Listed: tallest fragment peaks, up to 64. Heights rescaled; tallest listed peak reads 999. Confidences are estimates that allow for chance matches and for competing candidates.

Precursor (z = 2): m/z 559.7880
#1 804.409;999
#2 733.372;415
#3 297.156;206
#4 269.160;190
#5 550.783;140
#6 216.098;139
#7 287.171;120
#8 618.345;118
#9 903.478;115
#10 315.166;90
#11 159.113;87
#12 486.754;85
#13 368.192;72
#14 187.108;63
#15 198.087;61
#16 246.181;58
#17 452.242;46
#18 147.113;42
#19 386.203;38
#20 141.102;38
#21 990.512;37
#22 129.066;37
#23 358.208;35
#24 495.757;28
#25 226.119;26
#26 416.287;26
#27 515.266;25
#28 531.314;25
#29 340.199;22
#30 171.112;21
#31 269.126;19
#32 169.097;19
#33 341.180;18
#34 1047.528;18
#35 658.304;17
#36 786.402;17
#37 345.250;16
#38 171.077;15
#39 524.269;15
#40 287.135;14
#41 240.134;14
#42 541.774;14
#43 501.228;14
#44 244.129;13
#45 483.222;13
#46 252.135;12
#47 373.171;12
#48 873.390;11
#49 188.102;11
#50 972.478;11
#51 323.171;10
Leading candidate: AGSVADSDAVVK
ID confidence: 0.99
Runners-up: -
Chemical formula: C46H79N13O19
Theoretical neutral mass: 1117.5615 Da
Mass error: -0.1 ppm
Matched intensity: 89%
Residues whose order the peaks leave open: none
Peak labels:
#1 804.409;999 y8
#2 733.372;415 y7
#3 297.156;206 b4-H2O
#4 269.160;190 ?
#5 550.783;140 prec-H2O^2+
#6 216.098;139 b3
#7 287.171;120 a4
#8 618.345;118 y6
#9 903.478;115 y9
#10 315.166;90 b4
#11 159.113;87 int(SV-CO)
#12 486.754;85 y10-H2O^2+
#13 368.192;72 b5-H2O
#14 187.108;63 int(SV)
#15 198.087;61 b3-H2O
#16 246.181;58 y2
#17 452.242;46 y9^2+
#18 147.113;42 y1
#19 386.203;38 b5
#20 141.102;38 ?
#21 990.512;37 y10
#22 129.066;37 b2
#23 358.208;35 a5
#24 495.757;28 y10^2+
#25 226.119;26 int(GSV-H2O)
#26 416.287;26 y4
#27 515.266;25 y11-H2O^2+
#28 531.314;25 y5
#29 340.199;22 ?
#30 171.112;21 int(VA)
#31 269.126;19 ?
#32 169.097;19 int(SV-H2O)
#33 341.180;18 ?
#34 1047.528;18 y11
#35 658.304;17 ?
#36 786.402;17 y8-H2O
#37 345.250;16 y3
#38 171.077;15 ?
#39 524.269;15 y11^2+
#40 287.135;14 ?
#41 240.134;14 ?
#42 541.774;14 ?
#43 501.228;14 b6
#44 244.129;13 int(GSV)
#45 483.222;13 b6-H2O
#46 252.135;12 ?
#47 373.171;12 int(SVAD)
#48 873.390;11 b10
#49 188.102;11 a3
#50 972.478;11 ?
#51 323.171;10 ?

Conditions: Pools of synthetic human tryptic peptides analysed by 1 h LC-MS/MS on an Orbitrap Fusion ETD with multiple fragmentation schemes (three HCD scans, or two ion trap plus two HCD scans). Recorded for this sample: run type: standard. Fragmentation was carried out by HCD. Origin: chemical peptide synthesis.